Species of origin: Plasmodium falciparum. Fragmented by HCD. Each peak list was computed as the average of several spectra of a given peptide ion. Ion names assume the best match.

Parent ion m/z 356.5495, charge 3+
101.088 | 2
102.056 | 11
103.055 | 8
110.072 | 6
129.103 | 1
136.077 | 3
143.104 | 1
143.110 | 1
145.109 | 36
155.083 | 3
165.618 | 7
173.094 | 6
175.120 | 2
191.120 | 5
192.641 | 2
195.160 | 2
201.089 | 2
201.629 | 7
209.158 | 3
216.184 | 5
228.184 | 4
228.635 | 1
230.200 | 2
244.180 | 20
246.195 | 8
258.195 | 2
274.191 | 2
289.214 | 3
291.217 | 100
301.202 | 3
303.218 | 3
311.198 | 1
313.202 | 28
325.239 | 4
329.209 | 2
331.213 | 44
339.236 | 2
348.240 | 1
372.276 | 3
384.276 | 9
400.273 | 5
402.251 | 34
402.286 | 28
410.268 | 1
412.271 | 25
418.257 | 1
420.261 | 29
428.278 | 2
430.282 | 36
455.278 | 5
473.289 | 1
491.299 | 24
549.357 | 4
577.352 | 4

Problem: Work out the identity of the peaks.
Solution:
291.22  y1
420.26  y2
491.30  y3
244.18  b1
331.21  b2
430.28  b3
577.35  b4
274.19  y1-NH3
402.25  y2-H2O
201.63  y2-H2O++
473.29  y3-H2O
313.20  b2-H2O
412.27  b3-H2O
216.18  a1
303.22  a2
402.29  a3
549.36  a4
173.09  int AE-CO
201.09  int AE
102.06  imm E
145.11  tag ion

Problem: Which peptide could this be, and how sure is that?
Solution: (itraq4)-VSVFAEK(itraq4), probability 0.99

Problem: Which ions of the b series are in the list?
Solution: b1, b2, b3 and b4.

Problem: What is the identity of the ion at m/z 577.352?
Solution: At m/z 577.352 the ion is b4, which denotes the first 4 residues (VSVF), charge 1+.

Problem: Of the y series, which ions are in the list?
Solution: y1, y2 and y3.